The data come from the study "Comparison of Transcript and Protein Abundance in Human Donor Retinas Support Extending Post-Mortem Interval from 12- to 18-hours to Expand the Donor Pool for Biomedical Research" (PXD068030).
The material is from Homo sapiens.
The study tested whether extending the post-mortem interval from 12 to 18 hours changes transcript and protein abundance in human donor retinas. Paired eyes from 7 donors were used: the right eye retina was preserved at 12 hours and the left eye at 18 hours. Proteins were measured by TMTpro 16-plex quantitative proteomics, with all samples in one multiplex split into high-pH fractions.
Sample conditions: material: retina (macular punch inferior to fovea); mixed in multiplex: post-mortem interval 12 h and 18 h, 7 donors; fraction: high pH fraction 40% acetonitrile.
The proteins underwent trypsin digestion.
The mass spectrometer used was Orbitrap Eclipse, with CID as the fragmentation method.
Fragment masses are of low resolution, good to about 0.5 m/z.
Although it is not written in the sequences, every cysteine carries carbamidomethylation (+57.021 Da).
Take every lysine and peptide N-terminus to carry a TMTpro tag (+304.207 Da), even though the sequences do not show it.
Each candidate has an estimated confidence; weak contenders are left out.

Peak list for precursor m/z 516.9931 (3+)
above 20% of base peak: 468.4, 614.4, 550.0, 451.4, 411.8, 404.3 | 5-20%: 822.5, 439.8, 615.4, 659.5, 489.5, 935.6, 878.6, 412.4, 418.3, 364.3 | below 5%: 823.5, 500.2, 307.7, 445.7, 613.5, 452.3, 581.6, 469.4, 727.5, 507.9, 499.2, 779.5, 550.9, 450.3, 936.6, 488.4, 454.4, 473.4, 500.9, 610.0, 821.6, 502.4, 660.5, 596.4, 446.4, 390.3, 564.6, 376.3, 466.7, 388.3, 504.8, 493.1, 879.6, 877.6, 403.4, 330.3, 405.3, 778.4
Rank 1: LLQYLYK, 98%
Modifications: only the fixed ones; Calculated mass: 1547.9572 Da; Precursor error: +0.1 ppm; Share of listed intensity explained: 74%; Protein match: Heat shock 70 kDa protein 13 (HSPA13, P48723); Residues: 263-269; Species: Homo sapiens
Ion assignments: 307.7 (y2²⁺), 364.3 (y3²⁺), 411.8 (b4²⁺), 418.3 (b1), 445.7 (y4²⁺), 451.4 (y1), 452.3 (y1 M+1), 468.4 (b5²⁺), 550.0 (b6²⁺), 614.4 (y2), 615.4 (y2 M+1), 659.5 (b3), 660.5 (b3 M+1), 727.5 (y3), 822.5 (b4), 823.5 (b4 M+1), 935.6 (b5), 936.6 (b5 M+1)